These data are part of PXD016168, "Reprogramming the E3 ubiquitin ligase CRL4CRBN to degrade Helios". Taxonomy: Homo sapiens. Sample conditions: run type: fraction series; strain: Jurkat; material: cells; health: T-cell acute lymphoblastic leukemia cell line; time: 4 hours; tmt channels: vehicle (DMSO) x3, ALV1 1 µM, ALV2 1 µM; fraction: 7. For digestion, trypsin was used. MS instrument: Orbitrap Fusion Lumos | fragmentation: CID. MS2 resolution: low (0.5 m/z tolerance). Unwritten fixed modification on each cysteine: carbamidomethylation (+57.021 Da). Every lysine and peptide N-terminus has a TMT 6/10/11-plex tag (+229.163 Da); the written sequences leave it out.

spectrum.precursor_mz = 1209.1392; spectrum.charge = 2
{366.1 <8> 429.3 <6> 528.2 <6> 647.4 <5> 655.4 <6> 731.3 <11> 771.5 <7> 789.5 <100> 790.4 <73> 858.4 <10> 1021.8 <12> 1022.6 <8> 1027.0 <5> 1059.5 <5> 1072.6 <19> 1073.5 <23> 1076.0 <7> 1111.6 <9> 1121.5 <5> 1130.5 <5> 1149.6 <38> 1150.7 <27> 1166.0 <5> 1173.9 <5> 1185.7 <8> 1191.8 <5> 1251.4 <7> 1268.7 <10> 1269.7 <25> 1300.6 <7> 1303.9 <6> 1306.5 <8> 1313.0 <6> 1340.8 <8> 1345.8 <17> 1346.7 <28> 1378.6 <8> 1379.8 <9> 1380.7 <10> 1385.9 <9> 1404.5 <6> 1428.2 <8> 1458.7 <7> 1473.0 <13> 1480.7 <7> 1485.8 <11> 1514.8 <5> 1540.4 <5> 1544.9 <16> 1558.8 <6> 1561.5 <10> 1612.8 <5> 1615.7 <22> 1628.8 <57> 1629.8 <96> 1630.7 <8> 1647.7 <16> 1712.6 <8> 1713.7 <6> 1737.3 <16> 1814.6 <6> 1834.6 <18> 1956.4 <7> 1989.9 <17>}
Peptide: AQPSSASYQPVPADPFAIVSR
Certainty: 90%
Molecular formula: C106[13C]4H170N27[15N]O33; Calculated monoisotopic mass: 2416.2590 Da; Explained intensity: 45%; Backbone bonds with an ion: 6 of 20; Species: Homo sapiens; Observed mass: 2416.264 Da
Identified fragments: 429.3: b2, 789.5: y7, 858.4: b7, 1021.8: b8, 1072.6: y10, 1121.5: a9, 1149.6: b9, 1150.7: b9+i, 1268.7: y12, 1345.8: b11, 1378.6: y13-H2O, 1379.8: y13-NH3, 1485.8: a13, 1628.8: b14, 1629.8: y15-NH3, 1630.7: y15-NH3+i